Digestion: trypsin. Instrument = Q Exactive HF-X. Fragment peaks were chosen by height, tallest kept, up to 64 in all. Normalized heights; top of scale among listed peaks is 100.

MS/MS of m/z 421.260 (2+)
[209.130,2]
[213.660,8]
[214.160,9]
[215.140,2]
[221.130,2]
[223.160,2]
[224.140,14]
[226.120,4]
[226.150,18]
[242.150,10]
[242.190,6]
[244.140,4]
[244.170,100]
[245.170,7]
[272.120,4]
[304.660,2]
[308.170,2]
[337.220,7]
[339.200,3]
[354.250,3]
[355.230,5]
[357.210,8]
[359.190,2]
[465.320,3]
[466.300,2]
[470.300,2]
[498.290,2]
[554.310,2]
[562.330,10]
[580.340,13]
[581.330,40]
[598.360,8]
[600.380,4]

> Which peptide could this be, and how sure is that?
1. QLLKDPK (prob. 0.90)

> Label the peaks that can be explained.
y2: 244.170
y3: 359.190
y5: 600.380
b2: 242.150
b3: 355.230
b5: 598.360
b2-H2O: 224.140
b3-H2O: 337.220
b4-H2O: 465.320
b4-NH3: 466.300
b5-H2O: 580.340
b5-NH3: 581.330
b6-H2O²⁺: 339.200
int LLKD: 470.300